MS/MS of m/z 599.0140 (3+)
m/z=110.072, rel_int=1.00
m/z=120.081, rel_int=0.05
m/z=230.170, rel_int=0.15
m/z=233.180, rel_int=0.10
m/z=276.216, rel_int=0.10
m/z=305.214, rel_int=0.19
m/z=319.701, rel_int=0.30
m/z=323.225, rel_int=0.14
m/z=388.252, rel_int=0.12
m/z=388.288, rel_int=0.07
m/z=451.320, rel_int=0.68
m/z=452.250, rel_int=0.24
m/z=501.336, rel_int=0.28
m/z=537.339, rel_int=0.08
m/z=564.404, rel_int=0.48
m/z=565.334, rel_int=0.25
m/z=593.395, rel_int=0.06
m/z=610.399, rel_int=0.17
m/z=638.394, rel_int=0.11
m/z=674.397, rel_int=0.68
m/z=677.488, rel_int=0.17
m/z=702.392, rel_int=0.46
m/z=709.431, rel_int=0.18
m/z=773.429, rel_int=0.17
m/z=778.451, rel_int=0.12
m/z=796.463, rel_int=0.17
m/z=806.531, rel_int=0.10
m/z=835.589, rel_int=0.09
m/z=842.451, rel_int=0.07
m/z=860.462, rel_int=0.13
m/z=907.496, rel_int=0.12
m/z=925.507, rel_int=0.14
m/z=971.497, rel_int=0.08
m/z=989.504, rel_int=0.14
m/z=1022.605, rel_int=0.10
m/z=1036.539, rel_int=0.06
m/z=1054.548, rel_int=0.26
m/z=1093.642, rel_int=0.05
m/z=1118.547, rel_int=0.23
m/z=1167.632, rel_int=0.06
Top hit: [TMTpro]-M[Oxidation]LHASEELLK[TMTpro]
Confidence in the match: 0.99
Runners-up: n/a
Molecular formula: C67[13C]14H137N15[15N]4O23S
Calculated monoisotopic mass: 1794.0207 Da
Precursor error: -0.3 ppm
Share of listed intensity explained: 80%
Species: Python bivittatus
Order not shown by the fragments: none
Fragment matches:
m/z=110.072, rel_int=1.00, annotation=imm. H
m/z=120.081, rel_int=0.05, annotation=?
m/z=230.170, rel_int=0.15, annotation=?
m/z=233.180, rel_int=0.10, annotation=?
m/z=276.216, rel_int=0.10, annotation=?
m/z=305.214, rel_int=0.19, annotation=tag ion
m/z=319.701, rel_int=0.30, annotation=?
m/z=323.225, rel_int=0.14, annotation=?
m/z=388.252, rel_int=0.12, annotation=?
m/z=388.288, rel_int=0.07, annotation=?
m/z=451.320, rel_int=0.68, annotation=y1
m/z=452.250, rel_int=0.24, annotation=b1
m/z=501.336, rel_int=0.28, annotation=b2-CH4SO
m/z=537.339, rel_int=0.08, annotation=a2
m/z=564.404, rel_int=0.48, annotation=y2
m/z=565.334, rel_int=0.25, annotation=b2
m/z=593.395, rel_int=0.06, annotation=?
m/z=610.399, rel_int=0.17, annotation=?
m/z=638.394, rel_int=0.11, annotation=b3-CH4SO
m/z=674.397, rel_int=0.68, annotation=a3
m/z=677.488, rel_int=0.17, annotation=y3
m/z=702.392, rel_int=0.46, annotation=b3
m/z=709.431, rel_int=0.18, annotation=b4-CH4SO
m/z=773.429, rel_int=0.17, annotation=b4
m/z=778.451, rel_int=0.12, annotation=?
m/z=796.463, rel_int=0.17, annotation=b5-CH4SO
m/z=806.531, rel_int=0.10, annotation=y4
m/z=835.589, rel_int=0.09, annotation=?
m/z=842.451, rel_int=0.07, annotation=b5-H2O
m/z=860.462, rel_int=0.13, annotation=b5
m/z=907.496, rel_int=0.12, annotation=?
m/z=925.507, rel_int=0.14, annotation=b6-CH4SO
m/z=971.497, rel_int=0.08, annotation=b6-H2O
m/z=989.504, rel_int=0.14, annotation=b6
m/z=1022.605, rel_int=0.10, annotation=y6
m/z=1036.539, rel_int=0.06, annotation=?
m/z=1054.548, rel_int=0.26, annotation=b7-CH4SO
m/z=1093.642, rel_int=0.05, annotation=y7
m/z=1118.547, rel_int=0.23, annotation=b7
m/z=1167.632, rel_int=0.06, annotation=b8-CH4SO

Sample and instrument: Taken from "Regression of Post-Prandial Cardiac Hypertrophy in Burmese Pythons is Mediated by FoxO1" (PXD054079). In terms of species, the sample is from Python bivittatus. Conditions of this sample: material: heart ventricle tissue; mixed: pooled feeding timepoints (TMT multiplex). Protease used: trypsin. What were the spectra measured on? Q Exactive HF-X. Fragments with a clear isotope pattern were recalculated as singly charged ions.